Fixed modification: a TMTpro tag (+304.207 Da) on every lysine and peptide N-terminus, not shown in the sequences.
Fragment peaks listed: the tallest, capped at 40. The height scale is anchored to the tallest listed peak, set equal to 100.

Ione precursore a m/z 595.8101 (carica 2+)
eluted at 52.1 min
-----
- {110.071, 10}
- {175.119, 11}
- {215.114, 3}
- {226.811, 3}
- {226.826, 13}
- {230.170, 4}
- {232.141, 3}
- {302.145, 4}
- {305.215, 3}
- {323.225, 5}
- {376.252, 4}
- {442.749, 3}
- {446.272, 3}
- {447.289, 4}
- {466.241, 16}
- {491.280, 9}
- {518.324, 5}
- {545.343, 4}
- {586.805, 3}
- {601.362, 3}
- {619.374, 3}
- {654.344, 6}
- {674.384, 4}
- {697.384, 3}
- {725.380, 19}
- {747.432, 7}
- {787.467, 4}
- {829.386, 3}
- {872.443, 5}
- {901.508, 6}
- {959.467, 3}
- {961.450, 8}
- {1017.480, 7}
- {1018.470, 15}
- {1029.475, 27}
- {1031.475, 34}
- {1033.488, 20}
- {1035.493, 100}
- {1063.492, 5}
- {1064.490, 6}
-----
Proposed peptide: GSFEFSGR (prob. 0.70); else GTFDFSGR (prob. 0.30)
Neutral mass: 1189.606 Da
Assignments for the leading candidate:
  175.119 y1
  215.114 y2-NH3
  232.141 y2
  302.145 y3-NH3
  305.215 intact tag
  466.241 y4
  586.805 parent-H2O^2+
  697.384 a4
  725.380 b4
  829.386 y7
  872.443 b5
Likely interfering peptide: AAATQHNLEVLASR, 3+, precursor 595.67. Ions: y4 446.272, b2 447.289, b3 518.324, y5 545.343, b4 619.374, y6 674.384, b5 747.432, y7 787.467, y8 901.508

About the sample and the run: Proteins were subjected to digestion with trypsin. Mass spectrometer: Orbitrap Fusion Lumos.